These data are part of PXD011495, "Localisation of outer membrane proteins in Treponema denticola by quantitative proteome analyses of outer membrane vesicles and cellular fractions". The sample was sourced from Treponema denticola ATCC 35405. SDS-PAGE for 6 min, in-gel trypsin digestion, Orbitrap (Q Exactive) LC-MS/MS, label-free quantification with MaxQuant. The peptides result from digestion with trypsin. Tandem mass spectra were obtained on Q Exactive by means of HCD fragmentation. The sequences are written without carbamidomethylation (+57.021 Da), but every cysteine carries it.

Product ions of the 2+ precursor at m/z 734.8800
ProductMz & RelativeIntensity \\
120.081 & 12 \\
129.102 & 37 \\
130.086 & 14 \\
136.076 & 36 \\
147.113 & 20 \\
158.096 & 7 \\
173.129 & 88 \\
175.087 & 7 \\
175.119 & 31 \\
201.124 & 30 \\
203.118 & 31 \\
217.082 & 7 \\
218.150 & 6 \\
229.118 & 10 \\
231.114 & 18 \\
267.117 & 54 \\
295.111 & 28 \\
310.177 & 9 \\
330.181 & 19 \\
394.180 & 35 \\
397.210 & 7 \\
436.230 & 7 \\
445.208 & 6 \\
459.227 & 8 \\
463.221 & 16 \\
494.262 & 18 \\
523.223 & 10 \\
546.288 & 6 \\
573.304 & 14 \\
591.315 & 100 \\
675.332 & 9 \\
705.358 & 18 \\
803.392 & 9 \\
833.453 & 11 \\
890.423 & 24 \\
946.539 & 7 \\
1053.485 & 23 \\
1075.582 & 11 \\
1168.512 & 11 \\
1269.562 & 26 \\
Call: M[+15.9949]FVEIKNPPSYK
P(correct): 99%
Modifications: oxidation on M1
Cleavages seen: 10 of 11
Protein: Uncharacterized protein TP-0789 domain-containing protein (TDE_0468, Q73QH5)
Location: 73-84
Annotation: imm F 120.081, y1-H2O 129.102, y1-NH3 130.086, imm Y 136.076, y1 147.113, int VE-CO 201.124, int VE 229.118, b2-CH4SO 231.114, a2 267.117, b2 295.111, y2 310.177, b3-CH4SO 330.181, b3 394.180, y3 397.210, int PPSY 445.208, b4-CH4SO 459.227, y4 494.262, b4 523.223, y5-H2O 573.304, y5 591.315, y6 705.358, y7 833.453, y8 946.539, y9 1075.582